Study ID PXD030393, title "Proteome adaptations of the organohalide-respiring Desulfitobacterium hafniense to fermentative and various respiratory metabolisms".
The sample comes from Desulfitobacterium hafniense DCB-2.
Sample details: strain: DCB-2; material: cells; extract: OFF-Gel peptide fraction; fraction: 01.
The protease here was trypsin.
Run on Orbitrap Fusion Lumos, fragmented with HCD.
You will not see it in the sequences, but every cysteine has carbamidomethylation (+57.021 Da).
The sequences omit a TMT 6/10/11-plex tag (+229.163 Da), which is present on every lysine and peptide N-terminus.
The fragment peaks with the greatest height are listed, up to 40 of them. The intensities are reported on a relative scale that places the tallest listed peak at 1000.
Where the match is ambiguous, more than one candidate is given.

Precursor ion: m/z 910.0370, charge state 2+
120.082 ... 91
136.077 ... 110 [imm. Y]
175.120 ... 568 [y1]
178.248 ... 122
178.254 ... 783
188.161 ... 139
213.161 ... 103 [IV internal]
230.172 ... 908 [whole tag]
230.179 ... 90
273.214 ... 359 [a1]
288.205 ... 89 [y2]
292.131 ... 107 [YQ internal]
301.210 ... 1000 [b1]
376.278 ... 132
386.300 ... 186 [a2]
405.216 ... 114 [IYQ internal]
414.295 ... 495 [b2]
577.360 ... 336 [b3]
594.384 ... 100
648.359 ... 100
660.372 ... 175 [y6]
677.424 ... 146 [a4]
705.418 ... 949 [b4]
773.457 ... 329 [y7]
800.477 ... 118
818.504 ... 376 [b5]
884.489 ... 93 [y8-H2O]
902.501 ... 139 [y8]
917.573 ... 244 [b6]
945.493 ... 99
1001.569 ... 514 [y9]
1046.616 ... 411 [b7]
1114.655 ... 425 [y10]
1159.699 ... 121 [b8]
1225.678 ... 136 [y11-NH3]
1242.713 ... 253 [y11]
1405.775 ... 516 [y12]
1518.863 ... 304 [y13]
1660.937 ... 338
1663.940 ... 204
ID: AIYQIVEIGSEVLR (99%)
Modifications: only the fixed ones
Error: +7.7 ppm
Intensity explained: 80%
Cleavages seen: 10 of 13
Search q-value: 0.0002
Species: Desulfitobacterium hafniense
Measured neutral mass: 1818.059 Da
Order taken from the database: G9-V12